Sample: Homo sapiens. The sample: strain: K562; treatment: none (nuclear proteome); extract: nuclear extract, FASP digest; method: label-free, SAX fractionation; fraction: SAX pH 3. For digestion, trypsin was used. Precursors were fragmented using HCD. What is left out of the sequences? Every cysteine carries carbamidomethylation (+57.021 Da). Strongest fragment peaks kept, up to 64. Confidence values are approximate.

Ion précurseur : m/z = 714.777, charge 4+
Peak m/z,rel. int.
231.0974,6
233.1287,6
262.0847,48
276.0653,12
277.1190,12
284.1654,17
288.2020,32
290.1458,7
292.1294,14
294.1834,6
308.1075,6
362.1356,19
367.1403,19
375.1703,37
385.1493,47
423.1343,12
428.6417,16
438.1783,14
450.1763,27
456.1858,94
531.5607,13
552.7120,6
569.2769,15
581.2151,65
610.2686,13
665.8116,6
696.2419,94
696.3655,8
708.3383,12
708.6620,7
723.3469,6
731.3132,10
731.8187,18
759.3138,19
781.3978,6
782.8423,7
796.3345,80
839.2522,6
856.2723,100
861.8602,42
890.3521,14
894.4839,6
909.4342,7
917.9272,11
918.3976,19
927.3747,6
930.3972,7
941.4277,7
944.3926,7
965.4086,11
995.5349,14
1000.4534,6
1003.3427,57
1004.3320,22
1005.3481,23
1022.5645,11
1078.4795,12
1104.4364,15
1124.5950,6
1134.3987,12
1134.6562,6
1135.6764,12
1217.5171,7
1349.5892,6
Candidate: TCIICGQPHHEEEMMFCDMCDR
Est. probability: 99%
Molecular formula: C113H174N34O39S7
Calculated monoisotopic mass: 2855.0722 Da
Observed mass: 2855.079 Da
Residues whose order the peaks leave open: T1-C2, I4-E12, D21-R22
Marked peaks: 856.2723 y6, 696.2419 y5, 796.3345 b13^2, 581.2151 y4, 1003.3427 y7, 262.0847 b2, 861.8602 b14^2, 375.1703 b3, 450.1763 y3, 731.8187 b12^2, 428.6417 y6^2, 276.0653 int CD, 1134.3987 y8, 423.1343 int FCD, 290.1458 y2, 839.2522 y6-17, 308.1075 int FC, 927.3747 b15^2